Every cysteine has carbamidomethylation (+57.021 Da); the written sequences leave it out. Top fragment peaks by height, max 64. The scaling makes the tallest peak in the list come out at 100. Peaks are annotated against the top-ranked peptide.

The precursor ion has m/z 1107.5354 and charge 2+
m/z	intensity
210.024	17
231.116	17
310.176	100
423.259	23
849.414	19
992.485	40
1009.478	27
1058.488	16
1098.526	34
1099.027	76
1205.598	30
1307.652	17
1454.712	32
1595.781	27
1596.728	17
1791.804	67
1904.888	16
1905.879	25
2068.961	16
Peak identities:
- 310.18: y2
- 1099.03: p-NH3++
- 1791.80: b17
- 992.49: y18++
- 1098.53: p-H2O++
- 1454.71: y13
- 1009.48: y9
- 1905.88: b18 isotope
- 423.26: y3
- 849.41: y15++
- 1307.65: y12
- 231.12: b2
- 1904.89: b18
Possible sequences:
- VMTANGWFAARPSGTEDIYK | 0.90
Mods: none
Molecular formula: C99H148N26O30S
Theoretical neutral mass: 2213.0575 Da
Error: -0.6 ppm
Share of listed intensity explained: 80%
Backbone bonds with an ion: 7 of 19
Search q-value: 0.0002
Organism: Pseudomonas putida
Precursor neutral mass: 2213.056 Da
Order not shown by the fragments: V1-M2, T3-N5, G6-W7, A9-R11, P12-D17, Y19-K20

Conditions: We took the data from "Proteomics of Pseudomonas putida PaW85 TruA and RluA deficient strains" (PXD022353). The sample analysed here came from Pseudomonas putida KT2440. The sample: strain: PaW85 (KT2440 isogenic); material: whole cells; genotype: truA deletion; medium: M9 glucose + casamino acids; time: mid-log phase. enzyme=trypsin. Instrument: LTQ Orbitrap XL.